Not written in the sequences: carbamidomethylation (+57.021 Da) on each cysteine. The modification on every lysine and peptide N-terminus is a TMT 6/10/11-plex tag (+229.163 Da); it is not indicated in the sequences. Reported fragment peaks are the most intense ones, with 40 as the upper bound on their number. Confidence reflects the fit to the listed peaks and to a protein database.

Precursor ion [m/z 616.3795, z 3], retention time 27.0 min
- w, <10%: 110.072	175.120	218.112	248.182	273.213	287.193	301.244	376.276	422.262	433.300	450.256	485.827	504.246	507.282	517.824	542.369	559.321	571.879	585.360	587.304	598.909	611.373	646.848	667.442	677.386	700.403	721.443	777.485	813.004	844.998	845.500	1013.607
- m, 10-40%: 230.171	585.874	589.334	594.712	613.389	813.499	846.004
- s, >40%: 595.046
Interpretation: GYHLLKPM[Oxidation]GK
Assignment confidence: firm, 99%
Alternative assignments: -
Modifications: oxidation on M8
Theoretical neutral mass: 1846.1107 Da
Precursor mass error: +3.2 ppm
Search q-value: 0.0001
Source protein: Synaptic vesicle membrane protein VAT-1 homolog (Vat1, Q3MIE4)
Residues: 283-292
Protein's organism: Rattus norvegicus
Neutral mass: 1846.117 Da
Residues the ladder does not order: H3-L4, P7-M8
Peak assignments: {"595.046": "precursor-CH4SO+++", "585.874": "b6++", "613.389": "y4-CH4SO+", "230.171": "cleaved tag", "677.386": "y4+", "110.072": "Imm-H", "700.403": "b4+", "376.276": "y1+", "450.256": "b2+", "422.262": "a2+", "433.300": "y2+", "485.827": "y5-CH4SO++", "559.321": "a3+", "517.824": "y5++", "287.193": "b1+"}

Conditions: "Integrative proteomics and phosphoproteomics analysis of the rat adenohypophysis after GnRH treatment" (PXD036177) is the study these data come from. Sampled organism(s): Rattus norvegicus. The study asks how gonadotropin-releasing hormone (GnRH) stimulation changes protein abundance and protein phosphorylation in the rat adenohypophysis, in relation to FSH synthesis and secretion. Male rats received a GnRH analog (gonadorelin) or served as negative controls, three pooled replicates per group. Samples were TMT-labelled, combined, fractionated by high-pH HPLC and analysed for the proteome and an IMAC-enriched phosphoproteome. Conditions of this sample: material: adenohypophysis; multiplexed conditions: negative control and GnRH (gonadorelin) treated. Proteolysis was carried out with trypsin. Acquisition: HCD on Q Exactive HF.